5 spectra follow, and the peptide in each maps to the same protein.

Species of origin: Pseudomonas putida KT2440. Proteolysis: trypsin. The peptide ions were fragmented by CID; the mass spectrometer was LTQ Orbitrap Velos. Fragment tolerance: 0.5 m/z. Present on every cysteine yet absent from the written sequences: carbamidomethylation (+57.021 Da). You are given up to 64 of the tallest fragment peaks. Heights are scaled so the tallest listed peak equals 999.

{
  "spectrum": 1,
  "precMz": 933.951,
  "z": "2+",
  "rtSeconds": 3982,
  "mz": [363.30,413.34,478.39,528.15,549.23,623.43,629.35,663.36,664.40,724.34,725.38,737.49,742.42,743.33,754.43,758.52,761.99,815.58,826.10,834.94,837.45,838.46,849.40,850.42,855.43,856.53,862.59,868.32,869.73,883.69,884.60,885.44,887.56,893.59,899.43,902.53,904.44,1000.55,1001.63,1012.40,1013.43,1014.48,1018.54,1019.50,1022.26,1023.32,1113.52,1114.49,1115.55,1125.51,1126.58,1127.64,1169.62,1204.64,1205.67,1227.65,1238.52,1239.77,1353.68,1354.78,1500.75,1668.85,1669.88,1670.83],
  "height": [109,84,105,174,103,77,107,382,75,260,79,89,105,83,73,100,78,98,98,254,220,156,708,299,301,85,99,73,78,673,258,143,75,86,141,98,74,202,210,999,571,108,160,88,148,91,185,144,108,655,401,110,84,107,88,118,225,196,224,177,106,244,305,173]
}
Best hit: TPPAFDILYWNADSTR [99%]
Labelled peaks: {"363.30": "y3", "478.39": "y4", "549.23": "y5", "629.35": "b6", "663.36": "y6", "664.40": "y6 M+1", "724.34": "b7-H2O", "742.42": "b7", "826.10": "y14-H2O++", "834.94": "y14++", "837.45": "b8-H2O", "849.40": "y7", "850.42": "y7 M+1", "855.43": "b8", "856.53": "b8 M+1", "883.69": "y15++", "1000.55": "b9-H2O", "1012.40": "y8", "1013.43": "y8 M+1", "1018.54": "b9", "1019.50": "b9 M+1", "1125.51": "y9", "1126.58": "y9 M+1", "1204.64": "b10", "1205.67": "b10 M+1", "1238.52": "y10", "1353.68": "y11", "1354.78": "y11 M+1", "1500.75": "y12", "1668.85": "y14", "1669.88": "y14 M+1"}

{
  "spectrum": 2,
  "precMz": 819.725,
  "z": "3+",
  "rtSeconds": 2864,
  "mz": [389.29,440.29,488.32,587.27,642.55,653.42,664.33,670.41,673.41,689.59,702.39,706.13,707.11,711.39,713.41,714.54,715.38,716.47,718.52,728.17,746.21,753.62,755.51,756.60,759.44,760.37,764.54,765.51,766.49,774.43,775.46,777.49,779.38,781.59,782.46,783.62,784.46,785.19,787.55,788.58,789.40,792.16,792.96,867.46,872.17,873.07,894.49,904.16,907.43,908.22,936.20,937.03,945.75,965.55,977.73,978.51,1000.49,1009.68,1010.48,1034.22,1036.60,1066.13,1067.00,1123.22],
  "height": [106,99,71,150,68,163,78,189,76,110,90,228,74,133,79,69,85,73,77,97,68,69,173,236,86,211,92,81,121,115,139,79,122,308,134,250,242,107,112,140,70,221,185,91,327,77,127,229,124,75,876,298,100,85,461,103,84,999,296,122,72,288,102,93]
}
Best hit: DPNLM(ox)GACAGGLTM(ox)AALQGHLQAK [99%]
Labelled peaks: {"440.29": "b4", "587.27": "b5 or b12++", "653.42": "y6", "673.41": "y20+++", "711.39": "b14++ or y21+++", "715.38": "b7", "728.17": "y14++", "756.60": "y15++", "781.59": "y7", "792.16": "y16++", "872.17": "y17++", "894.49": "y8", "907.43": "y18++", "936.20": "y19++", "965.55": "y9", "1009.68": "y20++", "1036.60": "y10", "1066.13": "y21++", "1123.22": "y22++"}

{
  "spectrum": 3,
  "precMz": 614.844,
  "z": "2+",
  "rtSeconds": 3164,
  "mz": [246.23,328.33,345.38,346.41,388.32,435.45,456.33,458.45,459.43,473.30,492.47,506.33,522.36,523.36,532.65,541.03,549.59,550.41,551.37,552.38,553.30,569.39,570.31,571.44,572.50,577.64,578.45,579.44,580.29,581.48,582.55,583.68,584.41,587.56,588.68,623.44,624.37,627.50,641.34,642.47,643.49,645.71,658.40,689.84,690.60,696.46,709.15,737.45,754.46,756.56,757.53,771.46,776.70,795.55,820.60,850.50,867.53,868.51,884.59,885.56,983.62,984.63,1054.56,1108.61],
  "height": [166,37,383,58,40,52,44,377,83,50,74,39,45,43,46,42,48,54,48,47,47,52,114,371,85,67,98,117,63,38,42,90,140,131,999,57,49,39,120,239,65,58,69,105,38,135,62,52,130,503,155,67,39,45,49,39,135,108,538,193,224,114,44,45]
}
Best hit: MNVQNAILGLR [99%]
Labelled peaks: {"246.23": "b2", "345.38": "y3", "456.33": "b4-NH3", "458.45": "y4", "459.43": "y4 M+1", "473.30": "b4", "492.47": "y9++", "549.59": "y10++", "569.39": "b5-H2O", "570.31": "b5-NH3", "571.44": "y5", "572.50": "y5 M+1", "587.56": "b5", "641.34": "b6-NH3", "642.47": "y6", "643.49": "y6 M+1", "658.40": "b6", "754.46": "b7-NH3", "756.56": "y7", "757.53": "y7 M+1", "771.46": "b7", "867.53": "b8-NH3 or y8-NH3", "884.59": "y8 or b8", "983.62": "y9", "984.63": "y9 M+1", "1054.56": "b10"}

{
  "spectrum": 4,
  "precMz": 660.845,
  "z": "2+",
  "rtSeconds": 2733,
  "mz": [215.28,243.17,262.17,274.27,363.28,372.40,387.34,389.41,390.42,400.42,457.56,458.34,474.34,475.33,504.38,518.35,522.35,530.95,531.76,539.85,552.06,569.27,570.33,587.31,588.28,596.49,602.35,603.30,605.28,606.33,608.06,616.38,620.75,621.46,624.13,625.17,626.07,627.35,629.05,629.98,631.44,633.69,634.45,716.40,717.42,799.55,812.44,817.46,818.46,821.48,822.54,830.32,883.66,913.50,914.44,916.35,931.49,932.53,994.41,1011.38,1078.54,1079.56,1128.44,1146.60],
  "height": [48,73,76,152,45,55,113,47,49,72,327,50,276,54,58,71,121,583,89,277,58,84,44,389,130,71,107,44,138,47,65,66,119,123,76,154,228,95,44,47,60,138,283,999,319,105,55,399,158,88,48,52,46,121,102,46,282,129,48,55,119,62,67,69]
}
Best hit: ELFNTGGQSLVR [99%]
Labelled peaks: {"215.28": "a2", "243.17": "b2", "274.27": "y2", "387.34": "y3", "474.34": "y4", "475.33": "y4 M+1", "504.38": "b4", "530.95": "y10-H2O++", "539.85": "y10++", "587.31": "b5-H2O", "596.49": "y11++", "602.35": "y5", "603.30": "y5 M+1", "605.28": "b5", "606.33": "b5 M+1", "716.40": "y7", "717.42": "y7 M+1", "817.46": "y8", "818.46": "y8 M+1", "830.32": "b8-NH3", "913.50": "y9-H2O", "916.35": "b9-H2O", "931.49": "y9", "932.53": "y9 M+1", "1078.54": "y10", "1079.56": "y10 M+1", "1146.60": "b11"}

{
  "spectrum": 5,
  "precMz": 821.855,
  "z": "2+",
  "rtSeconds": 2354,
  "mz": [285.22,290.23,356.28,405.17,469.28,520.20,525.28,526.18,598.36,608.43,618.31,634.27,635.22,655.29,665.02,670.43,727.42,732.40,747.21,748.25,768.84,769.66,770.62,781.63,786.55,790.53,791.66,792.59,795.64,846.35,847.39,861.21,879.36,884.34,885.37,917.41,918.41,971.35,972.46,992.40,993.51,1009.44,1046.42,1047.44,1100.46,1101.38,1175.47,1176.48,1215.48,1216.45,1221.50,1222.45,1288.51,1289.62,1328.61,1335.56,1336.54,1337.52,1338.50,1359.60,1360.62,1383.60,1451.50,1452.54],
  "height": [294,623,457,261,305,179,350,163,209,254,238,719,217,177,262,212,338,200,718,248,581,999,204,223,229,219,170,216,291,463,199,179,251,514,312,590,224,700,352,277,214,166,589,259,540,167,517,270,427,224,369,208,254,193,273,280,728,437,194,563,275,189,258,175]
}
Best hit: QWIDESHLNDDDR [99%]
Labelled peaks: {"290.23": "y2", "405.17": "y3", "520.20": "y4", "525.28": "b4-H2O", "608.43": "y10++", "634.27": "y5", "635.22": "y5 M+1", "655.29": "b5-NH3", "665.02": "y11++", "747.21": "y6", "748.25": "y6 M+1", "879.36": "b7-NH3", "884.34": "y7", "885.37": "y7 M+1", "971.35": "y8", "972.46": "y8 M+1", "992.40": "b8-NH3", "993.51": "b8-NH3 M+1", "1009.44": "b8", "1100.46": "y9", "1101.38": "y9 M+1", "1215.48": "y10", "1216.45": "y10 M+1", "1221.50": "b10-NH3", "1222.45": "b10-NH3 M+1", "1328.61": "y11", "1335.56": "b11-H2O", "1336.54": "b11-NH3", "1337.52": "b11-NH3 M+1", "1451.50": "b12-NH3", "1452.54": "b12-NH3 M+1"}

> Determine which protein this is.
Poly(3-hydroxyalkanoate) polymerase 2 (phaC-II, Q88D23).

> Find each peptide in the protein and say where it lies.
MNVQNAILGLR (17-27), QWIDESHLNDDDR (106-118), ELFNTGGQSLVR (146-157), DPNLMGACAGGLTMAALQGHLQAK (289-312), TPPAFDILYWNADSTR (389-404).

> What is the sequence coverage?
14% coverage, from 76 of 560 residues.